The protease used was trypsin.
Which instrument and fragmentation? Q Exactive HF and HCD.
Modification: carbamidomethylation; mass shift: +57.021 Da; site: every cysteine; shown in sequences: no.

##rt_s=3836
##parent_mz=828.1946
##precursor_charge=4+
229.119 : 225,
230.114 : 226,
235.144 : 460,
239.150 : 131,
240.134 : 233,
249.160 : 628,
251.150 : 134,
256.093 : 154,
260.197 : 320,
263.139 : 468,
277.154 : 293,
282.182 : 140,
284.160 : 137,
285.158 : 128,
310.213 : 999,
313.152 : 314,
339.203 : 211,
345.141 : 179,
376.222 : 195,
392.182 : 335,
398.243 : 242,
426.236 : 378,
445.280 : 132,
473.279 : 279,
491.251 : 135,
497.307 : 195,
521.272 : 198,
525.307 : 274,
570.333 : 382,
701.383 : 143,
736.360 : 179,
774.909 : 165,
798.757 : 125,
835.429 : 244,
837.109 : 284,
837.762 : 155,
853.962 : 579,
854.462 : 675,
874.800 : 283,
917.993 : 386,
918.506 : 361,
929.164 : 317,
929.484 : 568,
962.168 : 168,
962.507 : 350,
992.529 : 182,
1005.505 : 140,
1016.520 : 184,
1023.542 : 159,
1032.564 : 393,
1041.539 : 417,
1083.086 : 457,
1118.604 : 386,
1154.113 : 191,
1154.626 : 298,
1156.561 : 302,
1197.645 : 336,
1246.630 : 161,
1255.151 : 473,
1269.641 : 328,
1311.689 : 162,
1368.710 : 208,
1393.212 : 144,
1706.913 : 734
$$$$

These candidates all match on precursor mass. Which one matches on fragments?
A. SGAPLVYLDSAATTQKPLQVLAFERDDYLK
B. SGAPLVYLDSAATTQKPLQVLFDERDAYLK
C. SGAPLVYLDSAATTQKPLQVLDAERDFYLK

C, peptide SGAPLVYLDSAATTQKPLQVLDAERDFYLK.

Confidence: confident
Fragment annotation:
260.197 → y2+
570.333 → y4+
1041.539 → y8+
521.272 → y8++
1156.561 → y9+
1269.641 → y10+
1368.710 → y11+
1706.913 → y14+
853.962 → y14++
917.993 → y15++
1032.564 → y17++
1083.086 → y18++
1118.604 → y19++
1154.113 → y20++
1197.645 → y21++
798.757 → y21+++
1255.151 → y22++
837.109 → y22+++
1311.689 → y23++
874.800 → y23+++
1393.212 → y24++
929.164 → y24+++
962.168 → y25+++
313.152 → b4+
426.236 → b5+
525.307 → b6+
1246.630 → b13+
277.154 → y4-NH3++
1023.542 → y8-H2O+
962.507 → b19-H2O++
285.158 → a4+
398.243 → a5+
497.307 → a6+
229.119 → internal LD
230.114 → internal TQ
235.144 → internal VY-CO
263.139 → internal VY
282.182 → internal APL
310.213 → internal PLV
339.203 → internal PLQ
345.141 → internal DSAA
376.222 → internal LVY
392.182 → internal YLD
473.279 → internal PLVY
491.251 → internal VYLD
701.383 → internal PLVYLD
854.462 → y14++ 13C